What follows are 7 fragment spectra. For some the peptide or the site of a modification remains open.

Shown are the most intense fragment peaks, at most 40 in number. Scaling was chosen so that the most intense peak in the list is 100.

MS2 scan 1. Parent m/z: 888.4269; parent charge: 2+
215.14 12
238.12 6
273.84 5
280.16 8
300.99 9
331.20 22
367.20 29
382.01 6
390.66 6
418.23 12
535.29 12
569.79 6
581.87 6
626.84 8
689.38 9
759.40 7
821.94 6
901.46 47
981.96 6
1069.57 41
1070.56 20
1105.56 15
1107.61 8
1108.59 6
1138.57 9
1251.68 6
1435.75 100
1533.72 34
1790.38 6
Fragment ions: y3 = 331.20; y4 = 418.23; y7 = 689.38; y9 = 901.46; y11 = 1069.57; y11^2 = 535.29; y15 = 1533.72; y12-H3PO4 = 1138.57; y12-H3PO4^2 = 569.79; y13-H3PO4 = 1251.68; y15-H3PO4 = 1435.75; a2 = 215.14; y11 13C = 1070.56
First choice: ELPSLS(ph)PAPDTGLSPSK
Est. probability: 95%
Formula: C74H123N18O30P
Error: +0.1 ppm
Bonds covered: 6 of 16
Protein match: Phosphatidylinositol 4-kinase beta (PI4KB, Q9UBF8)
Organism: Homo sapiens

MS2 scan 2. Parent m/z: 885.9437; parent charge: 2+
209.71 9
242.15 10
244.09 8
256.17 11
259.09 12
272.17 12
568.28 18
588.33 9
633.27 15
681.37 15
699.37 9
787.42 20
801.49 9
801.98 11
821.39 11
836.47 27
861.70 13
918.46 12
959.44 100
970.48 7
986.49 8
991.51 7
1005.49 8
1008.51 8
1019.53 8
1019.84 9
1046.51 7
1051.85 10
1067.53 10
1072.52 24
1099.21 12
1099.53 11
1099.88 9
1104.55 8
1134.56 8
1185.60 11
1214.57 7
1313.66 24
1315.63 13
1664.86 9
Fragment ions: y2 = 272.17; y5 = 633.27; y8 = 959.44; y9 = 1072.52; y12 = 1313.66; b8 = 699.37; b7-H2O = 568.28; int VAA = 242.15
First choice: SVAAEGALLPQTPPS(ph)PR
Est. probability: 85%
Formula: C74H124N21O27P
Error: +0.9 ppm
Bonds covered: 5 of 16
Protein match: Ras-specific guanine nucleotide-releasing factor RalGPS2 (RALGPS2, Q86X27)
Organism: Homo sapiens

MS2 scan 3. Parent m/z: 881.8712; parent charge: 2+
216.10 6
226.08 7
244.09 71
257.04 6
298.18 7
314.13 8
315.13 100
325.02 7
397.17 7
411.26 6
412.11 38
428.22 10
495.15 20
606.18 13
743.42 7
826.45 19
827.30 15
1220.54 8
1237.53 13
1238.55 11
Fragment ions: y3 = 412.11; b2 = 244.09; b3 = 315.13; b4 = 428.22; y3-H3PO4 = 314.13; y4-H3PO4 = 495.15; y7-H3PO4 = 827.30; y11-H3PO4 = 1237.53; b2-H2O = 226.08; a2 = 216.10; int PVT = 298.18; int LPVT = 411.26; y11-H3PO4 13C = 1238.55
First choice: NEALPVTLGFQT(ph)PES(ph)
Est. probability: 80%
Close rivals: NEALPVT(ph)LGFQTPES(ph), probability 10%
The doubt is over which residue is modified.
Protein match: Cytoskeleton-associated protein 2-like (CKAP2L, Q8IYA6)
Organism: Homo sapiens

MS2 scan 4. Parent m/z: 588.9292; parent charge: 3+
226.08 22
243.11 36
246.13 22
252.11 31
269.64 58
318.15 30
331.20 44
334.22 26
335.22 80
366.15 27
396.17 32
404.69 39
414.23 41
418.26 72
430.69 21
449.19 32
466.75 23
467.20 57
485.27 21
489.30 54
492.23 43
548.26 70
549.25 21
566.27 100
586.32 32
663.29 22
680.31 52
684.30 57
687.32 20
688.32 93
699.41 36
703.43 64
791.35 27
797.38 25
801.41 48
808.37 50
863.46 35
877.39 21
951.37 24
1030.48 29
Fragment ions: y3 = 331.20; y6 = 684.30; y7 = 797.38; b3 = 252.11; b4 = 366.15; b5 = 467.20; b6 = 566.27; b7 = 680.31; b8 = 808.37; b8^2 = 404.69; y4-H3PO4 = 414.23; y5-H3PO4 = 485.27; y6-H3PO4 = 586.32; y7-H3PO4 = 699.41; b5-H2O = 449.19; b6-H2O = 548.26; b6-NH3 = 549.25; b7-NH3 = 663.29; b8-NH3 = 791.35; b8-NH3^2 = 396.17; b9-NH3 = 951.37; int NQ = 243.11
First choice: GGHNTVNQC(cam)LTAT(ph)PSK
Est. probability: 95%
Formula: C68H114N23O28PS
Error: -0.2 ppm
Bonds covered: 9 of 15
Protein match: Zinc finger protein 107 (ZNF107, Q9UII5)
Organism: Homo sapiens

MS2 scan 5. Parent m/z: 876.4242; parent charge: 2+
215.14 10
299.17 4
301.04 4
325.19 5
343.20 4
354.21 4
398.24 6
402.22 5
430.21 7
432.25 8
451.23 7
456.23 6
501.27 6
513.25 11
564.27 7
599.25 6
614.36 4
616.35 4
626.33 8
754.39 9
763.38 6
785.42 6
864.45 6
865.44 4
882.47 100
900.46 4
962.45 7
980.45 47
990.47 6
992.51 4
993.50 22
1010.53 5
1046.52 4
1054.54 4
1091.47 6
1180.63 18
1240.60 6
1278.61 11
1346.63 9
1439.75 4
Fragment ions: y4 = 432.25; y5 = 599.25; y9 = 980.45; y12 = 1278.61; b2 = 215.14; b4 = 343.20; y5-H3PO4 = 501.27; y6-H3PO4 = 614.36; y8-H3PO4 = 785.42; y9-H3PO4 = 882.47; y10-H3PO4 = 1010.53; y10-NH3 = 1091.47; y12-H3PO4 = 1180.63; b4-H2O = 325.19; b5-H2O = 456.23; b6-H2O = 513.25; b7-H2O = 626.33; b8-H2O = 754.39; int GLQ = 299.17; int MGLQ = 430.21
First choice: TLAGMGLQPGNIS(ph)PTSK
Est. probability: 95%
Formula: C71H123N20O27PS
Error: +0.8 ppm
Bonds covered: 6 of 16
Protein match: Protein kinase C eta type (PRKCH, P24723)
Organism: Homo sapiens

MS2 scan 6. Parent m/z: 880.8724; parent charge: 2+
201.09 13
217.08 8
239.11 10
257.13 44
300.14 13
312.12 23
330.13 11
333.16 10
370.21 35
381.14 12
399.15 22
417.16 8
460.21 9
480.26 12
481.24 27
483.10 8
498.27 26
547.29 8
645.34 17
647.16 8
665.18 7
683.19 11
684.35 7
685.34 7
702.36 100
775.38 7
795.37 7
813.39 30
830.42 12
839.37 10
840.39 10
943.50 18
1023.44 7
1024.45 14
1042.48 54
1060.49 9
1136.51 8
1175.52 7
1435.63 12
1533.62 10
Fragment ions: y7 = 839.37; y13 = 1533.62; y7-CH4SO = 775.38; y9-H3PO4 = 1023.44; y10-H3PO4 = 1136.51; y13-H3PO4 = 1435.63
First choice: LNPMAIDS(ph)PAM(ox)DFSR
Est. probability: 90%
Formula: C71H114N19O27PS2
Error: -0.5 ppm
Bonds covered: 2 of 14
Protein match: B-cell lymphoma/leukemia 11B (BCL11B, Q9C0K0)
Organism: Homo sapiens

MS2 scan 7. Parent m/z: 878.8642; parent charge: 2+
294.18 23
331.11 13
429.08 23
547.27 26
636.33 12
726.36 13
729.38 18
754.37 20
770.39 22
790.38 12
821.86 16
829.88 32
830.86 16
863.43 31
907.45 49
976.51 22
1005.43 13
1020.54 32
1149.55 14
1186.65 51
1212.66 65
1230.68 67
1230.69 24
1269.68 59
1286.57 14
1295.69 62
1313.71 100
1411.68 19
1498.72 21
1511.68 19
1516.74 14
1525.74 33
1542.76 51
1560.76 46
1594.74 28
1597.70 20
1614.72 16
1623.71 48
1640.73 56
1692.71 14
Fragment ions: y5 = 547.27; y13-H3PO4 = 1286.57; y15-H3PO4 = 1511.68; precursor-H3PO4^2 = 829.88
First choice: FPQGPPSQM(ox)GS(ph)PMGSR
Est. probability: 55%

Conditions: Sample species: Homo sapiens. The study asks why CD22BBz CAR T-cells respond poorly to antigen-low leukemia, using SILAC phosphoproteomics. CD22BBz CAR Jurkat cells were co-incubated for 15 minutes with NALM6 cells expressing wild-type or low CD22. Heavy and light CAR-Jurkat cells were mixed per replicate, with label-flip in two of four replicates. The digest was prepared with trypsin. Source instrument: Q Exactive HF-X. Fragment m/z values are singly charged equivalents where a charge could be assigned, and as recorded otherwise.